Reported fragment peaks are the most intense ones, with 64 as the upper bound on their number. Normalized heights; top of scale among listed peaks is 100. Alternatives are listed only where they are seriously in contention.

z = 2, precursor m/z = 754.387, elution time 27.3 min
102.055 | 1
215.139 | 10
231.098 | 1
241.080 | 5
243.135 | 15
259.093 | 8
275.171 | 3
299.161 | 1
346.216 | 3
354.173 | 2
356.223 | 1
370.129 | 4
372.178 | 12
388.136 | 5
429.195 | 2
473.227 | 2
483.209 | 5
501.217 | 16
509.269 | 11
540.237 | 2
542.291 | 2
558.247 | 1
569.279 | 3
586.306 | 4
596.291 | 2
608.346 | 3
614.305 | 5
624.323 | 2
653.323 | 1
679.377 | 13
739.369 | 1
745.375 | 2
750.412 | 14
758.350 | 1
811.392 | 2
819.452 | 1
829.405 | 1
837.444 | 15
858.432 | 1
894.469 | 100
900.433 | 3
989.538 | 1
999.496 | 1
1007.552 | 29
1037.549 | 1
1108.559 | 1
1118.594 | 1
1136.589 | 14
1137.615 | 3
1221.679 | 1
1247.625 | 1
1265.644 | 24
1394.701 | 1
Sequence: IEEELGSAAVYAGAK
Confidence: confident, 99%
Elemental formula: C66H106N16O24
Calculated monoisotopic mass: 1506.7566 Da
Cleavages seen: 11 of 14
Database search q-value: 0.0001
Protein match: phosphopyruvate hydratase (CEY00_Acc03540, A0A2R6RSZ0)
Residues: 423-437
Protein's organism: Actinidia chinensis
Neutral mass: 1506.759 Da
Peaks accounted for:
102.055 immonium E
215.139 a2
231.098 int(EE-CO)
241.080 int(EE-H2O)
243.135 b2
259.093 int(EE)
275.171 y3
354.173 b3-H2O
372.178 b3
388.136 int(EEE)
429.195 int(EELG)
473.227 a4
483.209 b4-H2O
501.217 b4
509.269 y5
586.306 a5
596.291 b5-H2O
608.346 y6
614.305 b5
624.323 y13-H2O^2
653.323 b6-H2O
679.377 y7
745.375 precursor-H2O^2
750.412 y8
758.350 b7
811.392 b8-H2O
819.452 y9-H2O
829.405 b8
837.444 y9
894.469 y10
900.433 b9
989.538 y11-H2O
999.496 b10
1007.552 y11
1118.594 y12-H2O
1136.589 y12
1247.625 y13-H2O
1265.644 y13
1394.701 y14

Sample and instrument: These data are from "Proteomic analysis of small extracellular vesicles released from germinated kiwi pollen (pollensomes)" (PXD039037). organism=Actinidia chinensis. The sample: material: extracellular vesicles from pollen; treatment: germinated pollen; medium: germination medium (10% sucrose, boric acid, calcium nitrate). Cleavage enzyme: trypsin. Which instrument? TripleTOF 6600.